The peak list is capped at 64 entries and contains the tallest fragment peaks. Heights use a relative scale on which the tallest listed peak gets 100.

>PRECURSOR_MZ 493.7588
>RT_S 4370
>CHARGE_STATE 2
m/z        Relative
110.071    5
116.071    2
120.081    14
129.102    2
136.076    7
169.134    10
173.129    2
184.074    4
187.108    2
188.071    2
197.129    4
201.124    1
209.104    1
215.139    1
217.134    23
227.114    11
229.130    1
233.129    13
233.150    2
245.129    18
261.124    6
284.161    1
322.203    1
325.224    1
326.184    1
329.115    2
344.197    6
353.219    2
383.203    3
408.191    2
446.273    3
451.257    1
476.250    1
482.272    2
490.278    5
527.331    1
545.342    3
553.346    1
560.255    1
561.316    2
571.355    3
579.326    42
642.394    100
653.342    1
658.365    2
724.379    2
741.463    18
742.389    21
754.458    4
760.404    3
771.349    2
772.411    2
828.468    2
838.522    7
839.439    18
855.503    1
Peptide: FPYPVGVHA [0.99]
PTMs: none; Elemental formula: C49H67N11O11; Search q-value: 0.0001; Precursor neutral mass: 985.503 Da; Order not shown by the fragments: H8-A9
Peak annotations: 110.071 = Imm-H | 120.081 = Imm-F | 136.076 = Imm-Y | 169.134 = int(PV-CO) | 197.129 = int(PV) | 209.104 = y2-H2O+ | 217.134 = a2+ | 227.114 = y2+ | 233.129 = int(PY-CO) | 245.129 = b2+ | 261.124 = int(PY) | 326.184 = y3+ | 353.219 = int(PVGV) | 383.203 = y4+ | 408.191 = b3+ | 482.272 = y5+ | 490.278 = int(PVGVH) | 579.326 = y6+ | 742.389 = y7+ | 760.404 = b7+ | 839.439 = y8+

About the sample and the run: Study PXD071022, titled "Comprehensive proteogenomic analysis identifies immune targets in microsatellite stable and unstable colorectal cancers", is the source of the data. Origin (species): Homo sapiens. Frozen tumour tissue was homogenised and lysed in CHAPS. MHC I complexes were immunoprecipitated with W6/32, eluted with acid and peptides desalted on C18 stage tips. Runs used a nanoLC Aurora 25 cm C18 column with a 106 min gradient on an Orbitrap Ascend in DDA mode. Recorded for this sample: material: primary tumor tissue (colon); clinical group: colorectal adenocarcinoma; extract: HLA class I peptides (W6/32 immunoprecipitation). The peptides under study were measured in the absence of a protease digestion step. MS used: Orbitrap Ascend.